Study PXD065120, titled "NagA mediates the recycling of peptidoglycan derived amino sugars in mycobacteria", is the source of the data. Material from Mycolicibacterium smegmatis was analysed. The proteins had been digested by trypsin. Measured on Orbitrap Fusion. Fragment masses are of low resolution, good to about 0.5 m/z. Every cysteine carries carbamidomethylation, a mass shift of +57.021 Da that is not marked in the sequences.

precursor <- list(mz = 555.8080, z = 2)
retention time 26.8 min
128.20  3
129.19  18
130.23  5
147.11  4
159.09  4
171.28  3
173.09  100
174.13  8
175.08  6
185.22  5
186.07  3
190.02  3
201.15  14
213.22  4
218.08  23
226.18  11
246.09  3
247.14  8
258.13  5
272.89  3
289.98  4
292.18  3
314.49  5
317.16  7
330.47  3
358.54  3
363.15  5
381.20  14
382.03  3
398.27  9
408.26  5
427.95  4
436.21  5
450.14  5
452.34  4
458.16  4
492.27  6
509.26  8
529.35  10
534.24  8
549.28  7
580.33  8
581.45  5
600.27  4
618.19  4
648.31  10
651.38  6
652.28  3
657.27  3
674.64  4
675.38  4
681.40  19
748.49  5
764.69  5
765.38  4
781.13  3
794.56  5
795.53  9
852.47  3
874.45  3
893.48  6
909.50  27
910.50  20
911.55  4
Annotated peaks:
129.19 y1-H2O
147.11 y1
190.02 a2
218.08 b2
246.09 y2
317.16 b3
681.40 y7
748.49 b8-H2O
794.56 y8
893.48 y9
Proposed sequence: GCVLGAHAVVK
Confidence in the match: fairly confident, 90%
Mods: only the fixed ones; Calculated mass: 1109.6015 Da; Intensity explained: 18%; Cleavages seen: 5 of 10; Neutral mass: 1109.601 Da; Order not shown by the fragments: G1-C2, G5-V9